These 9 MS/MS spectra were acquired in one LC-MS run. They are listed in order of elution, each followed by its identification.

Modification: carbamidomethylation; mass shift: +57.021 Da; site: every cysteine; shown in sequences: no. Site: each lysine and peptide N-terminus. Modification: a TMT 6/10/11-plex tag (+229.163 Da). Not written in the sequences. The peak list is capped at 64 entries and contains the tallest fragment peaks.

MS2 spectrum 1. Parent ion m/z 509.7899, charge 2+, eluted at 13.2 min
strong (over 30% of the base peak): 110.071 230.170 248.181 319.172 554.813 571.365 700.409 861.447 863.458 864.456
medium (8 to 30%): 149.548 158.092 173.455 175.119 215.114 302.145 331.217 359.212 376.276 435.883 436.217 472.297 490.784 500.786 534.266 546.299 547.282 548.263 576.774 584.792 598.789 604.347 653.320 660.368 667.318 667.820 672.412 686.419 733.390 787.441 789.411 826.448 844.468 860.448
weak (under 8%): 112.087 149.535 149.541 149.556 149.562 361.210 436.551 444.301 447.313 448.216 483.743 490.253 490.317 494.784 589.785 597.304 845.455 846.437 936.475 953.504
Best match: EIVESGR, probability 99%
Peaks accounted for:
175.119 → y1
319.172 → y3
448.216 → y4
547.282 → y5
660.368 → y6
359.212 → b1
472.297 → b2
571.365 → b3
700.409 → b4
787.441 → b5
844.468 → b6
158.092 → y1-NH3
215.114 → y2-NH3
302.145 → y3-NH3
826.448 → b6-H2O
331.217 → a1
444.301 → a2
672.412 → a4
500.786 → precursor-H2O++
112.087 → Imm-R-NH3
230.170 → whole tag

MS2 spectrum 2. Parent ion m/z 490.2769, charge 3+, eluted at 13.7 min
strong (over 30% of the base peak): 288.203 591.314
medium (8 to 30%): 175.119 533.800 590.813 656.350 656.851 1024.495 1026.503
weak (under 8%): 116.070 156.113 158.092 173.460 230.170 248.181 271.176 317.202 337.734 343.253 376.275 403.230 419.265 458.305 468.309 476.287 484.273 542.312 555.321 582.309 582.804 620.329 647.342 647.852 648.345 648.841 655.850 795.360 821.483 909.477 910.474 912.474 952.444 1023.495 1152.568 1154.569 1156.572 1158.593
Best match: SKYNDDIR, probability 99%
Peaks accounted for:
175.119 → y1
288.203 → y2
403.230 → y3
795.360 → y6
317.202 → b1
337.734 → b2++
419.265 → b3++
476.287 → b4++
533.800 → b5++
591.314 → b6++
647.852 → b7++
158.092 → y1-NH3
271.176 → y2-NH3
582.309 → b6-H2O++
582.804 → b6-NH3++
484.273 → precursor-H2O+++
230.170 → whole tag

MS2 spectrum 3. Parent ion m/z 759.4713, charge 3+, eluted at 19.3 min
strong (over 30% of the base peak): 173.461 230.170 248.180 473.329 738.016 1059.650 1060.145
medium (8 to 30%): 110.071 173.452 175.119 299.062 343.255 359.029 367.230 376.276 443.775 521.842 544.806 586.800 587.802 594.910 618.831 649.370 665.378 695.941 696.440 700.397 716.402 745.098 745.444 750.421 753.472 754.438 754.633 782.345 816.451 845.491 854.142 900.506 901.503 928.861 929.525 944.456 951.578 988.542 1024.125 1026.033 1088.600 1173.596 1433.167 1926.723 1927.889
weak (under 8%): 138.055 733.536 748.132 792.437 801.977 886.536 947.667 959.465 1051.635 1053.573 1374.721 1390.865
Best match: KSPDSDVAATLKK, probability 90%
Peaks accounted for:
376.276 → y1
733.536 → y2
947.667 → y4
594.910 → y7++
1390.865 → y9
695.941 → y9++
801.977 → y11++
845.491 → y12++
886.536 → b4
443.775 → b4++
1088.600 → b6
544.806 → b6++
665.378 → b9++
753.472 → precursor-H2O+++
230.170 → whole tag
696.440 → y9++ isotope

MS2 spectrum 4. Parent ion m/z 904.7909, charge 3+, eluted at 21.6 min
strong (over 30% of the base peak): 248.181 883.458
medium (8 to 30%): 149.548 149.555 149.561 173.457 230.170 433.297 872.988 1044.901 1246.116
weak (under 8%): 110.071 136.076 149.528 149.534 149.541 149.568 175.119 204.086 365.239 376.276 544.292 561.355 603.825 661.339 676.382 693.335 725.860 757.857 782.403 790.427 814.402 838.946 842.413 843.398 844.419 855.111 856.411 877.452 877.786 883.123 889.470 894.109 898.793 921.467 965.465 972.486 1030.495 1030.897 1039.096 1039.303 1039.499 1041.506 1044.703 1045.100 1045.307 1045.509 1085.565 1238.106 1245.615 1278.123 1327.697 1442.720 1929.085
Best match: YM(ox)EEKDDEILQQNNELAR, probability 90%
Peaks accounted for:
175.119 → y1
844.419 → y7
972.486 → y8
1085.565 → y9
1327.697 → y11
1442.720 → y12
693.335 → b7++
757.857 → b8++
814.402 → b9++
365.239 → a1
883.458 → precursor-CH4SO+++
898.793 → precursor-H2O+++
136.076 → Imm-Y
230.170 → whole tag

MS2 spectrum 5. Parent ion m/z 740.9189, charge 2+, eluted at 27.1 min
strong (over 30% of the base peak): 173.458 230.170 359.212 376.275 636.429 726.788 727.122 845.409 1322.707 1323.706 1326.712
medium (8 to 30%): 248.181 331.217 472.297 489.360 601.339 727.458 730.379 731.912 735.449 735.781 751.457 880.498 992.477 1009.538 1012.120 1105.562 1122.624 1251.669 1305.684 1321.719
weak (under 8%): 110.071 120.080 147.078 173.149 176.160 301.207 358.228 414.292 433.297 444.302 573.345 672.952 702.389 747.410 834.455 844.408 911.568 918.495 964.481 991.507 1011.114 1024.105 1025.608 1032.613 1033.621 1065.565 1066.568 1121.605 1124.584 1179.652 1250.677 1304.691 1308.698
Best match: ELEEDFIK, probability 99%
Peaks accounted for:
376.275 → y1
489.360 → y2
636.429 → y3
751.457 → y4
880.498 → y5
1009.538 → y6
1122.624 → y7
359.212 → b1
472.297 → b2
601.339 → b3
730.379 → b4
845.409 → b5
992.477 → b6
1105.562 → b7
331.217 → a1
444.302 → a2
573.345 → a3
702.389 → a4
964.481 → a6
731.912 → precursor-H2O++
120.080 → Imm-F
230.170 → whole tag

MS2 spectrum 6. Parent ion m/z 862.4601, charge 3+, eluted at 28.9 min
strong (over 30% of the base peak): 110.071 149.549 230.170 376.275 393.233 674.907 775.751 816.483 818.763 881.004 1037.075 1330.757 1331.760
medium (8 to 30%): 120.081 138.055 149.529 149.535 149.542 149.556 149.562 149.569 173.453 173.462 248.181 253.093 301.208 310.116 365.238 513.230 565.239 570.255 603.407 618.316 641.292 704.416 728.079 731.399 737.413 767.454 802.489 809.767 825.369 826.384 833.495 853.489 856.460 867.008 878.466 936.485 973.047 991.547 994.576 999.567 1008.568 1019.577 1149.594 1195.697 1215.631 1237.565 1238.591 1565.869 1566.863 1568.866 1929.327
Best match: AMEGIFIKPSVEPSAGHDEL, probability 99%
Peaks accounted for:
513.230 → y4
570.255 → y5
641.292 → y6
825.369 → y8
1237.565 → y12
301.208 → b1
618.316 → b4
731.399 → b5
878.466 → b6
991.547 → b7
674.907 → b8++
816.483 → b11++
881.004 → b12++
973.047 → b14++
1008.568 → b15++
1037.075 → b16++
999.567 → b15-H2O++
856.460 → precursor-H2O+++
253.093 → internal-HD
310.116 → internal-GHD
565.239 → internal-PSAGHD
110.071 → Imm-H
120.081 → Imm-F
230.170 → whole tag

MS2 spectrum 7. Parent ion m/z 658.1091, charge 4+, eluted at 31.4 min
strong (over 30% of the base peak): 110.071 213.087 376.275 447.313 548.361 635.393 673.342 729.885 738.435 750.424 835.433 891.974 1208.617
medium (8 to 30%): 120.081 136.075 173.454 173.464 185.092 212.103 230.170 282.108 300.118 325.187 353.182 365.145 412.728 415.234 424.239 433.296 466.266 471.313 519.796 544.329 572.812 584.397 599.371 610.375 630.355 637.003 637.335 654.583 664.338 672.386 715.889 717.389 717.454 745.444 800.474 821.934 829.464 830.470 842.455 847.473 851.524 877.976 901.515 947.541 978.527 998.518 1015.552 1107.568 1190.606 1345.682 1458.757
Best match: QLLTDFCTHLPNLPDSTAK, probability 99%
Peaks accounted for:
376.275 → y1
447.313 → y2
548.361 → y3
635.393 → y4
750.424 → y5
847.473 → y6
424.239 → y6++
471.313 → b2
584.397 → b3
800.474 → b5
947.541 → b6
1107.568 → b7
1208.617 → b8
1345.682 → b9
673.342 → b9++
1458.757 → b10
729.885 → b10++
835.433 → b12++
891.974 → b13++
829.464 → y6-H2O
415.234 → y6-H2O++
1190.606 → b8-H2O
664.338 → b9-H2O++
185.092 → internal-PD-CO
212.103 → internal-PN
213.087 → internal-PD
282.108 → internal-PDS-H2O
300.118 → internal-PDS
325.187 → internal-LPN
110.071 → Imm-H
120.081 → Imm-F
230.170 → whole tag

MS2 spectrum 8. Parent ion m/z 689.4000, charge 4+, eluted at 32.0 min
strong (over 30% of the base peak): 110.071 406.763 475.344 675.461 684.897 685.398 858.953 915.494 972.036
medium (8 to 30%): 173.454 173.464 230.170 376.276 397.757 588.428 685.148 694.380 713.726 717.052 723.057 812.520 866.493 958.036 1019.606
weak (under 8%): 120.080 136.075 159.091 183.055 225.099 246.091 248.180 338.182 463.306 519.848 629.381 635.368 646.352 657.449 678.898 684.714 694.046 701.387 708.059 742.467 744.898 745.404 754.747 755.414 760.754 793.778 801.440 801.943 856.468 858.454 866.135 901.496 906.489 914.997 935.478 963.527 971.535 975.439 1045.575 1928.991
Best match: AQSLLSTDREASIDILHSIVK, probability 99%
Peaks accounted for:
376.276 → y1
475.344 → y2
588.428 → y3
675.461 → y4
812.520 → y5
406.763 → y5++
463.306 → y6++
519.848 → y7++
629.381 → b4
742.467 → b5
1045.575 → b8
701.387 → b11++
744.898 → b12++
801.440 → b13++
858.953 → b14++
915.494 → b15++
972.036 → b16++
694.046 → b17+++
723.057 → b18+++
760.754 → b19+++
793.778 → b20+++
657.449 → y4-H2O
397.757 → y5-H2O++
906.489 → b15-H2O++
684.897 → precursor-H2O++++
685.148 → precursor-NH3++++
225.099 → internal-HS
338.182 → internal-LHS
110.071 → Imm-H
230.170 → whole tag
685.398 → precursor-NH3++++ isotope
694.380 → b17+++ isotope
745.404 → b12++ isotope
801.943 → b13++ isotope

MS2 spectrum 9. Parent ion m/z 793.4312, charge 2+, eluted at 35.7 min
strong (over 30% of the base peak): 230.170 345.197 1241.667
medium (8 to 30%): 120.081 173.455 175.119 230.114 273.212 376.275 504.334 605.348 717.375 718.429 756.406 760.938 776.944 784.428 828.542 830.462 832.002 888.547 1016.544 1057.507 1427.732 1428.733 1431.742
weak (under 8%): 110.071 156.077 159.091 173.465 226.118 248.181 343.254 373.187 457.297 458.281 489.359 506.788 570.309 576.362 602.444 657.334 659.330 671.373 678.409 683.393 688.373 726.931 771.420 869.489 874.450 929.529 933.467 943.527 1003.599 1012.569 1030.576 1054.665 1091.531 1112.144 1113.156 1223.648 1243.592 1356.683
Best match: DPQFLVTFFSR, probability 99%
Peaks accounted for:
175.119 → y1
657.334 → y5
756.406 → y6
869.489 → y7
1241.667 → y10
345.197 → b1
570.309 → b3
717.375 → b4
830.462 → b5
929.529 → b6
1030.576 → b7
1223.648 → y10-H2O
1012.569 → b7-H2O
784.428 → precursor-H2O++
226.118 → internal-PQ
373.187 → internal-PQF
120.081 → Imm-F
230.170 → whole tag

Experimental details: Sample source (organism): Homo sapiens. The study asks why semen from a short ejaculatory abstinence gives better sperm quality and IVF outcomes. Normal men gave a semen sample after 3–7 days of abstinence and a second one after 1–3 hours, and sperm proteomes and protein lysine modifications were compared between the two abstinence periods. Conditions of this sample: material: sperm from semen; clinical group: normal. Digestion was done with trypsin. Acquired on Orbitrap Fusion with HCD.